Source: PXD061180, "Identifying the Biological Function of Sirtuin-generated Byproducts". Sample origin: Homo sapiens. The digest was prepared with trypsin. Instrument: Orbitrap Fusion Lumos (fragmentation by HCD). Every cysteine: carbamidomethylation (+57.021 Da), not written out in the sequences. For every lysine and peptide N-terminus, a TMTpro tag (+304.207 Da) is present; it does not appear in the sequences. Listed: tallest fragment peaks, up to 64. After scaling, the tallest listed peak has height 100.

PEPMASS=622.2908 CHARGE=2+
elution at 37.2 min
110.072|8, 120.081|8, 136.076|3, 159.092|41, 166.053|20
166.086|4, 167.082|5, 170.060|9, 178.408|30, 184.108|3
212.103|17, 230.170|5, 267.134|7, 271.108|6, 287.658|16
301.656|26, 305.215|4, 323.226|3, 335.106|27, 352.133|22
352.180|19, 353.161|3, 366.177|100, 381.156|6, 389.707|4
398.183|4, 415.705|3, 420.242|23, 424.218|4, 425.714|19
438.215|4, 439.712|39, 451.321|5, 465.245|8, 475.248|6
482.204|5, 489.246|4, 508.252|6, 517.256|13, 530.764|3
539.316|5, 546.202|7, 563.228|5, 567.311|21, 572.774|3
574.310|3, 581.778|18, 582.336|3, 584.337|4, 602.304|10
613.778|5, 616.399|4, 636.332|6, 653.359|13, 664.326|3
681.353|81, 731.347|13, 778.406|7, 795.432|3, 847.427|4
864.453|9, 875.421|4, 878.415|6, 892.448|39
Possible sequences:
  DFNPNWM[Oxidation]: high
Calculated mass: 1242.5664 Da
Error: +0.5 ppm
Matched intensity: 39%
Backbone bonds with an ion: 6 of 6
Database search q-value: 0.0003
Precursor neutral mass: 1242.567 Da
Specificity: one end was not made by the enzyme
Assignments: immonium F 120.081, immonium W 159.092, y1 166.053, intact tag 305.215, y2 352.133, int. PNW 398.183, b1 420.242, a2 539.316, y4-NH3 546.202, y4 563.228, b2 567.311, p-NH3++ 613.778, a3 653.359, b3-NH3 664.326, b3 681.353, b4 778.406, a5 864.453, b5-NH3 875.421, b5 892.448